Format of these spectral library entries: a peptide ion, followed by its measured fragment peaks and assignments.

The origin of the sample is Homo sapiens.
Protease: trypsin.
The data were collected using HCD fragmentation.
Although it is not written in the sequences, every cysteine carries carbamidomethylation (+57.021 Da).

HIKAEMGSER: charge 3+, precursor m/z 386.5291
110.072 <59> <Imm-H>
129.102 <24>
158.093 <4> <y1-NH3>
167.081 <6>
175.119 <39> <y1>
178.134 <5>
182.129 <4>
195.113 <16>
209.134 <6>
211.094 <20>
211.648 <6>
216.640 <14> <b4-H2O++>
223.134 <7>
223.156 <34> <a2>
225.646 <3> <b4++>
251.150 <37> <b2>
258.646 <3>
268.177 <6>
276.169 <14>
290.166 <4> <b5++>
304.162 <4> <y2>
308.681 <4>
309.177 <5>
317.687 <28>
331.685 <17>
370.632 <3>
380.526 <5> <prec-H2O+++>
391.194 <15> <y3>
430.206 <6> <y4-H2O>
431.191 <4> <y4-NH3>
432.271 <5> <b4-H2O>
445.256 <4>
448.215 <100> <y4>
448.268 <4>
472.264 <12>
511.259 <4>
579.254 <56> <y5>
708.299 <6> <y6>
763.098 <4>
779.339 <19> <y7>
Match confidence: very strong